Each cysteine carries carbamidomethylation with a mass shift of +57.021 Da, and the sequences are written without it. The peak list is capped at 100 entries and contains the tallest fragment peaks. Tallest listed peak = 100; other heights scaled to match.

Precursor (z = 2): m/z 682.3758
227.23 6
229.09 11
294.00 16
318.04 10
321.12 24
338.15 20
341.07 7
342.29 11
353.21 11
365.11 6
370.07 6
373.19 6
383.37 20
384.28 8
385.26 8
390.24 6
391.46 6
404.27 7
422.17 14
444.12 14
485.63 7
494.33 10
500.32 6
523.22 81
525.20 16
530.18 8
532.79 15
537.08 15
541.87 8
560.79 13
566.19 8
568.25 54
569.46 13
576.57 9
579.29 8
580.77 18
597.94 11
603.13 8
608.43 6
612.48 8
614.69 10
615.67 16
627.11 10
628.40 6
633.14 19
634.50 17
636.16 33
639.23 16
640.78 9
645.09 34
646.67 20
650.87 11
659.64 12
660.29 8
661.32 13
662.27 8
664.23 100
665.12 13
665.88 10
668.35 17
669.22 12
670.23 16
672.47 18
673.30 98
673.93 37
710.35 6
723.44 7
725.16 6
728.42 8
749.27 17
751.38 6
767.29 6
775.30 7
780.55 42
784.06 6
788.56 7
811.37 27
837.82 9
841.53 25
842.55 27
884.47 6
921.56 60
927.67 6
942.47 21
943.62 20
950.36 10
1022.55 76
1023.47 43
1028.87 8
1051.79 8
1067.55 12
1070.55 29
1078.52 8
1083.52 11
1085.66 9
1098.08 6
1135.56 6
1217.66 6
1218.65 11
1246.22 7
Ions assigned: b2 at 229.09; y2 at 294.00; b3 at 342.29; y3-H2O at 404.27; y3 at 422.17; b5 at 500.32; y4 at 523.22; y10^2 at 568.25; y5 at 636.16; precursor-H2O^2 at 673.30; b7-H2O at 710.35; b7 at 728.42; y6 at 749.27; b8 at 841.53; y8 at 921.56; b9 at 942.47; y9 at 1022.55; y9+i at 1023.47; b10 at 1070.55; y10 at 1135.56; b11 at 1217.66
Rank 1: DLLTGDILTQFK (0.99)
Mods: none
Monoisotopic mass: 1362.7395 Da
Mass error: -1.8 ppm
Cleavages seen: 10 of 11
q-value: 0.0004
Protein match: Uncharacterized protein (KP509_27G011600, A0A8T2RDX1)
Position in protein: 50-61
Organism: Ceratopteris richardii
Neutral mass: 1362.737 Da

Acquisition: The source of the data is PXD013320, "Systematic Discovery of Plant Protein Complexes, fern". Species: Ceratopteris richardii. The sample: run type: fraction series; material: frond extract; extract: native extract, size exclusion chromatography. The proteins underwent trypsin digestion. The mass spectrometer was Orbitrap Fusion. Expect fragment mass errors of up to 0.5 m/z.